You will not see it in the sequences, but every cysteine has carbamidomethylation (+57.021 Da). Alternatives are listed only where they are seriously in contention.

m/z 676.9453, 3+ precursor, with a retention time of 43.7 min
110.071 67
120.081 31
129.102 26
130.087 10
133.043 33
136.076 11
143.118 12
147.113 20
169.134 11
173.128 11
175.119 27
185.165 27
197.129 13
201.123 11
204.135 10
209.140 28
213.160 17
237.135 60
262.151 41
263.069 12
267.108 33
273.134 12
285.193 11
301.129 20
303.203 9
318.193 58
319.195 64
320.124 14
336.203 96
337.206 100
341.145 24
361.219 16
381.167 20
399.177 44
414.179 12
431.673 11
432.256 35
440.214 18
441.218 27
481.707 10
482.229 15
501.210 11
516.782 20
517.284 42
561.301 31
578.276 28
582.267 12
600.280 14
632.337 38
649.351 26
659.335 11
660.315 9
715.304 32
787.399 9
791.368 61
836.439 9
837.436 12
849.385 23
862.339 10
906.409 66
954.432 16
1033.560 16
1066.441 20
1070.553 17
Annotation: 175.119 y1 +R, 262.151 y2 +S, 361.219 y3 +V, 432.256 y4 +A, 561.301 y5 +E, 632.337 y6 +A, 849.385 y8 +GC, 906.409 y9 +G, 1066.441 y10 +C, 267.108 b2 +HE, 414.179 b3 +F, 501.210 b4 +S, 600.280 b5 +V, 715.304 b6 +D, 862.339 b7 +M[Oxidation], 431.673 b7(2+), 582.267 b5-18, 110.071 Imm-H, 120.081 Imm-F, 133.043 Imm-C(cam)
Match: HEFSVDM[Oxidation]TCGGCAEAVSR, probability 99%
Mods: oxidation on M7; Monoisotopic mass: 2027.8135 Da; Error: +0.3 ppm; Explained intensity: 34%; Backbone bonds with an ion: 15 of 17; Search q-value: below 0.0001; Protein's organism: Homo sapiens; Neutral mass: 2027.814 Da; Order not shown by the fragments: H1-E2, G11-C12

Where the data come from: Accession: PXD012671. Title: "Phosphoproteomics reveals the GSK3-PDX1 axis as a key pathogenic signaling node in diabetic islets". Species listed for the study: Homo sapiens and Mus musculus. Conditions of this sample: material: pancreatic islets. Digestion enzyme: trypsin. The measurements used Q Exactive as the mass spectrometer and HCD for fragmentation.